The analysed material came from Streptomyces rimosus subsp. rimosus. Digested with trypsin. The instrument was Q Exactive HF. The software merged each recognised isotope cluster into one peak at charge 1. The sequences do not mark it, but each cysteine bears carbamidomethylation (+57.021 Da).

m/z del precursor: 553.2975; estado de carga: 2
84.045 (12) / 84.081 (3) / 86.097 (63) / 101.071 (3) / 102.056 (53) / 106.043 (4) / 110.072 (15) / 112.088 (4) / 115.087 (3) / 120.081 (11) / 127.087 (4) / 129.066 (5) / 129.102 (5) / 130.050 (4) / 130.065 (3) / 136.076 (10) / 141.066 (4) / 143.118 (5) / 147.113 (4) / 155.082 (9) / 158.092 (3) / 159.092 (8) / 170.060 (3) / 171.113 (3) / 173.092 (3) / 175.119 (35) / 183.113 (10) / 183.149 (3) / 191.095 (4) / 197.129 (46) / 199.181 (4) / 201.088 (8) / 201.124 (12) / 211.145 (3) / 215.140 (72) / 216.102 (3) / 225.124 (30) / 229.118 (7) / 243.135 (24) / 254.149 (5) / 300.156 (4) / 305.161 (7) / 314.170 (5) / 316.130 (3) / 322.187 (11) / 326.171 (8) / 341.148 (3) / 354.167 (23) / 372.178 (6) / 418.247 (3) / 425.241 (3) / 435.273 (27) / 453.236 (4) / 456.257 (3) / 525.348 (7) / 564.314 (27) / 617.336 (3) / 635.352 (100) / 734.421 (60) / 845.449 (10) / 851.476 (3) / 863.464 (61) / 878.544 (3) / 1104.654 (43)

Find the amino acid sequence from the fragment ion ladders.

The precursor at m/z 553.2975, charge 2+, has a neutral mass of 1104.580 Da.

y ladder (C-terminus first), start = water + proton (19.018):
y1 175.119: +156.101 = R
y2 322.187: +147.068 = F
y3 435.273: +113.086 = L/I
y4 564.314: +129.041 = E
y5 635.352: +71.038 = A
y6 734.421: +99.069 = V
y7 863.464: +129.043 = E
Taking the last y ion from MH+ leaves 242.12 = possibly E + L/I, or K + N

b series, read from the N-terminus, beginning at a proton (1.007):
b2 243.135: +242.128 = possibly E + L/I, or K + N
b3 372.178: +129.043 = E

Sequence with mass gaps: [242.128]EVAELFR. Each L may be isoleucine.

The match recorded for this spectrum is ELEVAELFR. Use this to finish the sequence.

Gap 242.128 -> EL (242.127)
The whole peptide comes to 1104.582 Da, against 1104.580 measured.

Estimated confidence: 0.99
Ions assigned:
| m/z | ion |
|---|---|
| 635.352 | y5 |
| 215.140 | a2 |
| 86.097 | L/I immonium |
| 863.464 | y7 |
| 734.421 | y6 |
| 102.056 | a1 |
| 175.119 | y1 |
| 225.124 | b2-H2O |
| 564.314 | y4 |
| 435.273 | y3 |
| 243.135 | b2 |
| 354.167 | b3-H2O |
| 201.124 | int EV-CO |
| 84.045 | E-H2O immonium |
| 120.081 | F immonium |
| 322.187 | y2 |
| 845.449 | y7-H2O |
| 201.088 | int AE |
| 229.118 | int EV |
| 305.161 | y2-NH3 |
| 372.178 | b3 |
| 314.170 | int AEL |
| 143.118 | int VA-CO |
| 300.156 | int EVA |
| 453.236 | b4-H2O |
| 112.088 | R-NH3 immonium |
| 158.092 | y1-NH3 |
| 418.247 | y3-NH3 |
| 173.092 | int AE-CO |
| 171.113 | int VA |
| 617.336 | y5-H2O |